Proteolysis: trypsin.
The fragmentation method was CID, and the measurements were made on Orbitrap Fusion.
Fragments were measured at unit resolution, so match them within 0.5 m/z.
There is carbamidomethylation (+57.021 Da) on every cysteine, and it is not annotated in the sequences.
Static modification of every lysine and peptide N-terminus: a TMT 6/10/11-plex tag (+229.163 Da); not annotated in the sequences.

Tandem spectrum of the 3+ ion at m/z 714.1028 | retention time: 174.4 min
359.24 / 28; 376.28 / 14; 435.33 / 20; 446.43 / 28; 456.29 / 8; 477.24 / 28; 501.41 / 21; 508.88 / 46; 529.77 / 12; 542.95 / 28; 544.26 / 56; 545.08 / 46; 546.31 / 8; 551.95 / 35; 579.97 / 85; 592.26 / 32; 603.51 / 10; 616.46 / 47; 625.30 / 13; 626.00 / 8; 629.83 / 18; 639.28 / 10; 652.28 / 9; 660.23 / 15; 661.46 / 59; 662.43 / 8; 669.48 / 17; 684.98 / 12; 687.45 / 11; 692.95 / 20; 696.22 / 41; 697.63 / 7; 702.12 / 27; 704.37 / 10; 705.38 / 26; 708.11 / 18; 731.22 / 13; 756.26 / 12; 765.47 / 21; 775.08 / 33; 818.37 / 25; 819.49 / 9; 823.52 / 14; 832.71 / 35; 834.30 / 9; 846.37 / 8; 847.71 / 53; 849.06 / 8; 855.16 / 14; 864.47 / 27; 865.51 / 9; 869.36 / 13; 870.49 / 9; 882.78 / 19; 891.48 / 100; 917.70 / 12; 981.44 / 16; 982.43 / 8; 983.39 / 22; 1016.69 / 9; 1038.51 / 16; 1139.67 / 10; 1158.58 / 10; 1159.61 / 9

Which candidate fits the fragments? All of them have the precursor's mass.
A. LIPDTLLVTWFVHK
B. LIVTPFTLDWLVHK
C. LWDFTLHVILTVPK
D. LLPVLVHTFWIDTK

The peptide is LLPVLVHTFWIDTK (D).

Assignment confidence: 0.99
Ion assignments: {"y1": 376.28, "y2": 477.24, "y3": 592.26, "y4": 705.38, "y5": 891.48, "y5^2+": 446.43, "y6": 1038.51, "y7": 1139.67, "y8^2+": 639.28, "b2": 456.29, "b5": 765.47, "b6": 864.47, "b7^2+": 501.41, "b8^2+": 551.95, "b9^2+": 625.30, "b11^2+": 775.08, "b12^2+": 832.71, "b8-H2O^2+": 542.95, "b9-H2O^2+": 616.46, "b12-H2O^2+": 823.52, "prec-H2O^3+": 708.11, "b6 isotope": 865.51}